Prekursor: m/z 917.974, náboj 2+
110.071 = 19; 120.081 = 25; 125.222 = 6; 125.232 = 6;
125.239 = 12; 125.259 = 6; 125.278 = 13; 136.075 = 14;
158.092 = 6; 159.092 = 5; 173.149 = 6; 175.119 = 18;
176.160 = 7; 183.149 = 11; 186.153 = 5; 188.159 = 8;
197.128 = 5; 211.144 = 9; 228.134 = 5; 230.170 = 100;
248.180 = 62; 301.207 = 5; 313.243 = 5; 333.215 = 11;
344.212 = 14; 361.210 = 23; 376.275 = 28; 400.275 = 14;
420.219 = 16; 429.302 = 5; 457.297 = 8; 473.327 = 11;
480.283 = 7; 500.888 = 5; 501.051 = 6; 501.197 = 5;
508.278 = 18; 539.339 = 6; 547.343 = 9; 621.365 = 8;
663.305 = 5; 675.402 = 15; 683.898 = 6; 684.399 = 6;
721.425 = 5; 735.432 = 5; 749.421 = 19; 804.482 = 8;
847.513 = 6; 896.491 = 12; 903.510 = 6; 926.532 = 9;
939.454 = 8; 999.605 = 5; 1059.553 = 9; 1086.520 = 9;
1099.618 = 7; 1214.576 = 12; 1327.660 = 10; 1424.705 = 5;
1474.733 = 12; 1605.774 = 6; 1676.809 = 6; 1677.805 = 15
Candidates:
* [+229.1629]-MFLQFYLNESGTR - very strong, 99%
Modified residues: a TMT 6/10/11-plex tag on the N-terminus; Chemical formula: C81[13C]4H128N19[15N]O23S; Calculated monoisotopic mass: 1833.9286 Da; Explained intensity: 46%; Source protein: H/ACA ribonucleoprotein complex subunit 3 (nop10, A0A8C5AT67); Residues: 1-13; Organism: Gadus morhua; Order taken from the database: N8-E9, S10-T12
Explained peaks:
mz,ion
120.081,imm. F
136.075,imm. Y
158.092,y1-NH3
175.119,y1
230.170,tag ion
333.215,a1
361.210,b1
420.219,y4
480.283,a2
508.278,b2
621.365,b3
663.305,y6
721.425,a4
749.421,b4
896.491,b5
939.454,y8
1059.553,b6
1086.520,y9
1214.576,y10
1327.660,y11
1474.733,y12

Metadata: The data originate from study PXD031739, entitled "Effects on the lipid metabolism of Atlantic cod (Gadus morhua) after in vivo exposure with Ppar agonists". Species sampled: Gadus morhua. The sample: material: liver. Digestion of the proteins employed trypsin. The instrument in this experiment was Q Exactive; ions were fragmented by HCD.